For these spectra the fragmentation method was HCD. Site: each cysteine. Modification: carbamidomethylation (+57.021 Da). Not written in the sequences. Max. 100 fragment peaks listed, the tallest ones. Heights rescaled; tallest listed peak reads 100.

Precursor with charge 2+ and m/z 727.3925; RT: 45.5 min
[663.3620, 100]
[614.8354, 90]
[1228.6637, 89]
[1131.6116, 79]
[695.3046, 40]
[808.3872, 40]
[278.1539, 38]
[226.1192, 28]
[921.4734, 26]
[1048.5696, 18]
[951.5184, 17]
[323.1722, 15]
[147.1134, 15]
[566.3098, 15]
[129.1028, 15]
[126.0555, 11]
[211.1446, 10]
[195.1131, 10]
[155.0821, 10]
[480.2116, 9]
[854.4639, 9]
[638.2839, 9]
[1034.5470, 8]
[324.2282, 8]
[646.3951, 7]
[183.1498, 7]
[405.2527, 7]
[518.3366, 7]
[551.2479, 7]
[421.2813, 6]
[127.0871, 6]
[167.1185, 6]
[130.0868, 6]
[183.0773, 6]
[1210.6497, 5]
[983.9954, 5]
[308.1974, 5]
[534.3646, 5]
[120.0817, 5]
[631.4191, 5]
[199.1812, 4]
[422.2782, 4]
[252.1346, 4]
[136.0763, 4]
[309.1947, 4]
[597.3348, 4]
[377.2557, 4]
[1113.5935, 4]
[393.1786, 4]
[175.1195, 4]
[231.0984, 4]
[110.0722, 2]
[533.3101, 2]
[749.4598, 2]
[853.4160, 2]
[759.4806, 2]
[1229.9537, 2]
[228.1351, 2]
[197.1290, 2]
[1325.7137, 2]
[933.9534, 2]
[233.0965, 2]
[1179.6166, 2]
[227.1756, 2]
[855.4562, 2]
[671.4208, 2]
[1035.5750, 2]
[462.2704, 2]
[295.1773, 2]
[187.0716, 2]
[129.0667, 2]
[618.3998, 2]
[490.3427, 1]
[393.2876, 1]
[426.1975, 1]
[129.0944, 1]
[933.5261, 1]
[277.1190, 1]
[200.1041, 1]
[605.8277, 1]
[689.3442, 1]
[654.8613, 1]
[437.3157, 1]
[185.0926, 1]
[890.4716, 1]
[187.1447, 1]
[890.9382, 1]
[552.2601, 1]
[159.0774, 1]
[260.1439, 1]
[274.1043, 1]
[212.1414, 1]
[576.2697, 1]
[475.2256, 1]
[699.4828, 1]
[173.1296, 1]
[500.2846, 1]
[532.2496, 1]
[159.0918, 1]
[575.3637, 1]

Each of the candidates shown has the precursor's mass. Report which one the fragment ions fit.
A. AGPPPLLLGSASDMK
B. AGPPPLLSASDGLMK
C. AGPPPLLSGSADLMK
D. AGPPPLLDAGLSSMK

A: AGPPPLLLGSASDMK.

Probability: 99%
Peak annotations: 127.0871: int. GP-CO | 129.0667: b2 | 129.1028: y1-H2O | 130.0868: y1-NH3 | 147.1134: y1 | 155.0821: int. GP | 159.0774: int. SA | 167.1185: int. PP-CO | 183.1498: int. PL-CO | 195.1131: int. PP | 199.1812: int. LL-CO | 211.1446: int. PL | 226.1192: b3 | 227.1756: int. LL | 252.1346: int. GPP | 260.1439: y2-H2O | 274.1043: int. ASD | 278.1539: y2 | 295.1773: a4 | 308.1974: int. PPL | 323.1722: b4 | 324.2282: int. PLL | 393.1786: y3 | 405.2527: int. PPPL | 421.2813: int. PPLL | 437.3157: int. PLLL | 480.2116: y4 | 518.3366: int. PPPLL | 533.3101: b6 | 534.3646: int. PPLLL | 551.2479: y5 | 566.3098: y11++ | 605.8277: y12-H2O++ | 614.8354: y12++ | 618.3998: a7 | 631.4191: int. PPPLLL | 638.2839: y6 | 646.3951: b7 | 663.3620: y13++ | 695.3046: y7 | 759.4806: b8 | 808.3872: y8 | 921.4734: y9 | 1113.5935: y11-H2O | 1131.6116: y11 | 1210.6497: y12-H2O | 1228.6637: y12 | 1325.7137: y13